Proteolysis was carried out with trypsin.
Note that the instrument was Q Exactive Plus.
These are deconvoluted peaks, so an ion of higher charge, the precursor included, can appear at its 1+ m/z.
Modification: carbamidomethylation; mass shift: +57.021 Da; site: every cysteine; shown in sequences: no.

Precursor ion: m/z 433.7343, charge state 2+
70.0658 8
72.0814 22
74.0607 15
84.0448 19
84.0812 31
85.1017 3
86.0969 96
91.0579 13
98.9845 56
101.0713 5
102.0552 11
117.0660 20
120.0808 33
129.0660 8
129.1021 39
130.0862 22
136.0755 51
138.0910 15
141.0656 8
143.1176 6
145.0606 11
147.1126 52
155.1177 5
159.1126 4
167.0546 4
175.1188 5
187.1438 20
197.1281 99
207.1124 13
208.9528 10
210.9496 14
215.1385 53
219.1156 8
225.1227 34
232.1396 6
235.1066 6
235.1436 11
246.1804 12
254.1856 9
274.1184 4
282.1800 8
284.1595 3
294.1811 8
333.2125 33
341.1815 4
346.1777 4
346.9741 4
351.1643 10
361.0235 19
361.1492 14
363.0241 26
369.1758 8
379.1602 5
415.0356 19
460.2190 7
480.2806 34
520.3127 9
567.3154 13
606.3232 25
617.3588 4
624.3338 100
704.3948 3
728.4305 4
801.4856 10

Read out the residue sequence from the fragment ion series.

For precursor m/z 433.7343 and charge 2+: neutral mass 865.454 Da.

We read the y series from the C-terminus, starting from water plus a proton (19.018):
y1 147.1126: +128.0948 = K
y2 246.1804: +99.0678 = V
y3 333.2125: +87.0321 = S
y4 480.2806: +147.0681 = F
y5 567.3154: +87.0348 = S
y6 624.3338: +57.0184 = G
Mass difference, last y ion to MH+: 242.13 = a gap consistent with E + L/I, or K + N

So far the sequence reads <242.13>GSFSVK, with masses in place of the unread parts.

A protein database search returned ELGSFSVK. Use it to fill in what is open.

242.13 = EL (calculated 242.127)
The peptide's calculated mass is 865.455 Da.

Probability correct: 99%
Explained peaks: Imm-V 72.0814, Imm-E-18 84.0448, Imm-K-17 84.0812, Imm-L/I 86.0969, a1 102.0552, int. GS-28 117.0660, Imm-F 120.0808, y1-18 129.1021, y1-17 130.0862, int. GS 145.0606, y1 147.1126, int. SF-28 207.1124, a2 215.1385, b2-18 225.1227, int. SF 235.1066, y2 246.1804, y5^2 284.1595, y3 333.2125, b4-18 369.1758, int. GSFS 379.1602, y4 480.2806, y5 567.3154, y6-18 606.3232, y6 624.3338